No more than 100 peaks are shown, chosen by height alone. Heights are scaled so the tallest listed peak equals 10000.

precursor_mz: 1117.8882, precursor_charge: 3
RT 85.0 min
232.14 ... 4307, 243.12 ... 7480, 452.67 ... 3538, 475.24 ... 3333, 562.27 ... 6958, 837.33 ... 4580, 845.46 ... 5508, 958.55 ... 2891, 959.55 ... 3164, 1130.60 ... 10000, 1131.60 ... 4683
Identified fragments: {"232.14": "y2 +GR", "475.24": "y4 +GW", "562.27": "y5 +S", "845.46": "y8 +GLI", "958.55": "y9 +L", "1130.60": "y11 +GD", "959.55": "y9 iso1", "1131.60": "y11 iso1"}
Best candidate: M(ox)GPTVSPIC(cam)LPGTSSEYDLSLGDLGLISGWGR, toss-up; alternatively MGPTVSPIC(cam)LP(ox)GTSSEYDLSLGDLGLISGWGR, long shot
The doubt is over which residue is modified.
Neutral mass: 3350.643 Da

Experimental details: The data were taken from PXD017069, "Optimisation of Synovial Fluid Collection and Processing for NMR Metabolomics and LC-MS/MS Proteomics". The sample comes from Equus caballus. Hyaluronidase treatment, centrifugation and filtration; optional ProteoMiner enrichment; RapiGest, DTT/iodoacetamide, optional Lys-C then trypsin digestion; nanoLC C18 (30-90 min gradient) on Q Exactive HF, positive-mode data-dependent top-10 HCD. Sample conditions: material: synovial fluid; digestion: Lys-C then trypsin. Protein digestion was performed with trypsin.